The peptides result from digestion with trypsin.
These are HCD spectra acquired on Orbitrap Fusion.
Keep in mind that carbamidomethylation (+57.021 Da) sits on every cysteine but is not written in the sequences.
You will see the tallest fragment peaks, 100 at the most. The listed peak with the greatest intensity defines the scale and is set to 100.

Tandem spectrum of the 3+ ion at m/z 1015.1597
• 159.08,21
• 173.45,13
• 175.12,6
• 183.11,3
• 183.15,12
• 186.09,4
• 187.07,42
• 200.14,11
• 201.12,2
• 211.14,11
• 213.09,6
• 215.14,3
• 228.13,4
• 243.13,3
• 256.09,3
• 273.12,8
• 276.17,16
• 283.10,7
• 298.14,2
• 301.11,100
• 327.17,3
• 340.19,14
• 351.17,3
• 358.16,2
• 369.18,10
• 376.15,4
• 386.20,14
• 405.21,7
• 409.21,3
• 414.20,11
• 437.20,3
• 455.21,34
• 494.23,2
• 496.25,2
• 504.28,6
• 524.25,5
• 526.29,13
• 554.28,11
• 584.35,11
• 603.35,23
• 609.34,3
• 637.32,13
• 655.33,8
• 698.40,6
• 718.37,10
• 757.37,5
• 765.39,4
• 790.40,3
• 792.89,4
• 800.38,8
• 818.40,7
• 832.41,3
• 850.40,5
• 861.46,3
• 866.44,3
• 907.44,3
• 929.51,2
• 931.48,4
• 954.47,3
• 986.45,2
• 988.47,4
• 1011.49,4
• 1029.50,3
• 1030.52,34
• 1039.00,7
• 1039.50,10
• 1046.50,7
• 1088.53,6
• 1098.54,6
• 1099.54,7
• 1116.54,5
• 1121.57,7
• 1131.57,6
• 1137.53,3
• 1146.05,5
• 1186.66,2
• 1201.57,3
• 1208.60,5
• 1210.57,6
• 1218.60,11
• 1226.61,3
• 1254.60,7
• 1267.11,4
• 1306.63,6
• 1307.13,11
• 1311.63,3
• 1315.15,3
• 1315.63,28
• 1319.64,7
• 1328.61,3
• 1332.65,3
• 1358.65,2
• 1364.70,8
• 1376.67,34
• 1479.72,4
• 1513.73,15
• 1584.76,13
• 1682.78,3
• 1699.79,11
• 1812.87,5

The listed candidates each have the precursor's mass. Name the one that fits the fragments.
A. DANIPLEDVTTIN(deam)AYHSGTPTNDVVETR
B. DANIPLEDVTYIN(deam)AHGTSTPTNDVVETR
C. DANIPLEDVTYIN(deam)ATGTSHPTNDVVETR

B, peptide DANIPLEDVTYIN(deam)AHGTSTPTNDVVETR. Compare the matched b and y ions: 19 for A, 29 for B and 26 for C.

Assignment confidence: 0.99
Ion assignments: [(175.12, "y1+"), (276.17, "y2+"), (405.21, "y3+"), (504.28, "y4+"), (603.35, "y5+"), (718.37, "y6+"), (832.41, "y7+"), (1030.52, "y9+"), (1131.57, "y10+"), (1218.60, "y11+"), (1319.64, "y12+"), (1376.67, "y13+"), (1513.73, "y14+"), (757.37, "y14++"), (1584.76, "y15+"), (792.89, "y15++"), (1699.79, "y16+"), (850.40, "y16++"), (1812.87, "y17+"), (988.47, "y18++"), (1039.00, "y19++"), (1088.53, "y20++"), (1146.05, "y21++"), (1210.57, "y22++"), (1267.11, "y23++"), (1315.63, "y24++"), (187.07, "b2+"), (301.11, "b3+"), (414.20, "b4+"), (1201.57, "y11-NH3+"), (1358.65, "y13-H2O+"), (1137.53, "y21-NH3++"), (1306.63, "y24-H2O++"), (1307.13, "y24-NH3++"), (283.10, "b3-H2O+"), (159.08, "a2+"), (273.12, "a3+"), (386.20, "a4+"), (183.11, "VT-H2O internal"), (183.15, "IP-CO internal"), (186.09, "AN internal"), (200.14, "NI-CO internal"), (201.12, "VT internal"), (211.14, "IP internal"), (215.14, "LE-CO internal"), (228.13, "NI internal"), (243.13, "LE internal"), (340.19, "PLE internal"), (358.16, "LED internal"), (455.21, "PLED internal"), (554.28, "PLEDV internal"), (655.33, "PLEDVT internal"), (1039.50, "y19++ 13C")]